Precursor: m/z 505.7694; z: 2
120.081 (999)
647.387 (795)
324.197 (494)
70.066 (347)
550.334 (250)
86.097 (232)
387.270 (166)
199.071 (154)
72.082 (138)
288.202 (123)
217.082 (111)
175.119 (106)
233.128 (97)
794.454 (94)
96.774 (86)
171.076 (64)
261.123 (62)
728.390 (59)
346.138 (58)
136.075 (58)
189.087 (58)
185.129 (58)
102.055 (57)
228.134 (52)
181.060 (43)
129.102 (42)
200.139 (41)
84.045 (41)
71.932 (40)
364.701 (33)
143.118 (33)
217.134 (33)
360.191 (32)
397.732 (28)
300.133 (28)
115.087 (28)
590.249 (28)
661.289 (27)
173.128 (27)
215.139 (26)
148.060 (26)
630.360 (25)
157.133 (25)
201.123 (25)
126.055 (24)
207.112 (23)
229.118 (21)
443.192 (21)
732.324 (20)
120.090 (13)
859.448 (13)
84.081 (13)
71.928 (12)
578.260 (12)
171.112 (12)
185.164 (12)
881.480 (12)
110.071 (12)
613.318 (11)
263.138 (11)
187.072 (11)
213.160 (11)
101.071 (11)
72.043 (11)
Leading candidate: ESFPYVLR
Probability: 0.99
Molecular formula: C48H71N11O13 | Theoretical neutral mass: 1009.5233 Da | Intensity explained: 82% | Backbone bonds with an ion: 7 of 7 | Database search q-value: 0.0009
Annotation: 175.119 y1 +R | 288.202 y2 +L | 387.270 y3 +V | 550.334 y4 +Y | 647.387 y5 +P | 324.197 y5^2 | 794.454 y6 +F | 397.732 y6^2 | 881.480 y7 +S | 217.082 b2 +ES | 630.360 y5-17 | 199.071 b2-18 | 346.138 b3-18 | 443.192 b4-18 | 102.055 a1 | 189.087 a2 | 185.164 internal VL-28 | 213.160 internal VL | 233.128 internal PY-28 | 261.123 internal PY | 263.138 internal YV | 360.191 internal PYV | 70.066 Imm-P | 72.082 Imm-V | 84.045 Imm-E-18 | 86.097 Imm-L/I | 120.081 Imm-F | 136.075 Imm-Y

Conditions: Conditions of this sample: organism: Synechococcus; treatment: cyanophage infection. Enzymatic digestion was performed using trypsin. These are HCD spectra acquired on Q Exactive.